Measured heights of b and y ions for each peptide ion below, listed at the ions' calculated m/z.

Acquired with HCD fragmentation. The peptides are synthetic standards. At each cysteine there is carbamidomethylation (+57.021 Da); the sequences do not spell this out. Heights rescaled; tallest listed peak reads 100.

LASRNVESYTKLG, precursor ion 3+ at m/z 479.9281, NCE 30
159.113 2 y3²⁺
185.128 60 b2
189.123 23 y2
214.634 1 b4²⁺
271.656 7 b5²⁺
272.160 4 b3
291.168 7 y5²⁺
317.218 51 y3
321.190 10 b6²⁺
334.684 4 y6²⁺
385.711 8 b7²⁺
418.266 54 y4
428.262 8 b4
542.305 40 b5
561.283 3 b10²⁺
581.329 38 y5
625.330 44 b11²⁺
627.328 100 y11²⁺
641.373 47 b6
662.846 98 y12²⁺
668.361 62 y6
770.416 21 b7
797.404 14 y7
857.448 12 b8
1020.511 2 b9
1121.559 4 b10

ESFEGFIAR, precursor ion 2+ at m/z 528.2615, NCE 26
175.119 9 y1
217.082 12 b2
246.156 34 y2
346.690 2 y6²⁺
359.240 39 y3
364.150 6 b3
420.224 19 y7²⁺
463.740 2 y8²⁺
493.193 3 b4
506.309 18 y4
563.330 100 y5
692.373 35 y6
839.441 17 y7
926.473 3 y8

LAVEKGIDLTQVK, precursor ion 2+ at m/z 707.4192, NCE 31
147.113 23 y1
185.128 61 b2
246.181 23 y2
284.197 29 b3
356.224 5 b7²⁺
374.240 11 y3
413.239 20 b4
475.287 15 y4
501.303 22 y9²⁺
520.803 4 b10²⁺
541.334 4 b5
565.824 12 y10²⁺
584.832 2 b11²⁺
588.372 27 y5
598.356 11 b6
615.359 37 y11²⁺
650.877 33 y12²⁺
703.398 24 y6
711.440 8 b7
816.483 13 y7
826.467 12 b8
873.504 100 y8
939.551 7 b9
1001.599 41 y9
1040.599 9 b10
1130.642 28 y10
1168.657 8 b11
1229.710 7 y11
1267.726 3 b12

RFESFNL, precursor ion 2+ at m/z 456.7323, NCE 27
132.102 29 y1
246.145 15 y2
304.177 3 b2
433.219 24 b3
520.251 100 b4
667.320 76 b5
781.363 81 b6

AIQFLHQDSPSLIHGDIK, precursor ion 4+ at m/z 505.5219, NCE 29
147.113 23 y1
185.128 30 b2
260.197 100 y2
285.156 13 y5²⁺
313.187 7 b3
341.698 6 y6²⁺
375.224 2 y3
432.245 16 y4
441.756 1 y8²⁺
482.916 11 y13³⁺
490.282 18 y9²⁺
520.611 6 y14³⁺
533.798 11 y10²⁺
569.304 44 y5
569.634 19 y15³⁺
591.312 3 y11²⁺
612.320 23 y16³⁺
650.014 2 y17³⁺
655.341 5 y12²⁺
682.388 22 y6
723.870 14 y13²⁺
795.472 9 y7
822.928 1 b15²⁺
853.947 3 y15²⁺
882.504 10 y8
979.557 9 y9
1066.589 3 y10
1181.616 2 y11

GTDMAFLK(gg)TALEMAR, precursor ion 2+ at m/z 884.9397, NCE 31
175.119 11 y1
246.156 8 y2
274.103 26 b3
377.197 17 y3
405.144 9 b4
476.181 23 b5
506.239 22 y4
517.277 7 y8²⁺
573.819 9 y9²⁺
619.323 21 y5
623.249 15 b6
647.353 17 y10²⁺
682.871 13 y11²⁺
690.360 34 y6
736.333 12 b7
748.392 8 y12²⁺
791.408 95 y7
805.905 6 y13²⁺
856.429 8 y14²⁺
978.471 14 b8
1033.546 100 y8
1079.519 3 b9
1146.630 80 y9
1150.556 3 b10
1263.640 3 b11
1293.698 74 y10
1364.735 24 y11

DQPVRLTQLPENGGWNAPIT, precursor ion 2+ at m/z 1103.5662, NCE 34
233.150 12 y2
244.093 9 b2
330.202 100 y3
341.146 10 b3
401.239 16 y4
440.214 1 b4
515.282 1 y5
709.399 5 b6
724.878 2 b13²⁺
753.389 1 b14²⁺
846.429 2 b15²⁺
903.450 2 b16²⁺
938.505 21 b8
938.969 5 b17²⁺
1051.589 48 b9
1148.642 2 b10
1155.543 5 y11
1277.685 5 b11
1391.728 3 b12

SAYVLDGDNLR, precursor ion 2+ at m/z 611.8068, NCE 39
159.076 24 b2
175.119 60 y1
288.203 12 y2
322.140 74 b3
402.246 55 y3
421.208 7 b4
517.273 4 y4
574.294 99 y5
689.321 66 y6
802.405 100 y7
901.474 39 y8
1064.537 9 y9

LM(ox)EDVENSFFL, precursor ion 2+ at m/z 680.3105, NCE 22
132.102 12 y1
261.127 7 b2
279.170 100 y2
426.239 7 y3
604.265 16 b5
627.314 7 y5
733.307 10 b6
756.356 11 y6
847.350 11 b7
934.382 37 b8
1081.451 78 b9
1228.519 12 b10

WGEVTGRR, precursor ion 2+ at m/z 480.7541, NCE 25
175.119 100 y1
244.108 45 b2
294.682 92 y5²⁺
359.204 21 y6²⁺
373.151 50 b3
387.714 64 y7²⁺
489.289 69 y4
588.358 20 y5
717.400 14 y6
774.422 66 y7
786.389 87 b7

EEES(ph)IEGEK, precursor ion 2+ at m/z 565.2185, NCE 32
147.113 36 y1
259.092 13 b2
276.155 9 y2
333.177 82 y3
462.219 100 y4
575.304 11 y5
742.302 15 y6

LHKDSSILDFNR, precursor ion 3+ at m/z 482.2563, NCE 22
251.150 9 b2
289.162 5 y2
332.674 32 y5²⁺
391.214 41 b7²⁺
436.230 32 y3
447.756 36 b8²⁺
476.248 23 y8²⁺
505.269 23 b9²⁺
551.257 100 y4
597.809 18 y10²⁺
664.341 73 y5
666.339 14 y11²⁺
668.336 9 b6
781.420 23 b7

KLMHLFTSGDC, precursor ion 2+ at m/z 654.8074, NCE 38
179.048 100 y1
242.186 2 b2
294.075 25 y2
351.097 7 y3
373.227 3 b3
438.129 5 y4
510.286 11 b4
539.177 2 y5
623.370 7 b5
770.438 2 b6
1130.566 1 b10

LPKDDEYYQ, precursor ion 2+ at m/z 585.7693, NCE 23
147.076 100 y1
211.144 5 b2
310.140 45 y2
339.239 2 b3
431.203 3 b7²⁺
454.266 2 b4
473.203 5 y3
512.735 11 b8²⁺
529.227 31 y8²⁺
569.293 5 b5
698.336 8 b6
861.399 42 b7
960.395 7 y7
1024.462 76 b8
1057.447 11 y8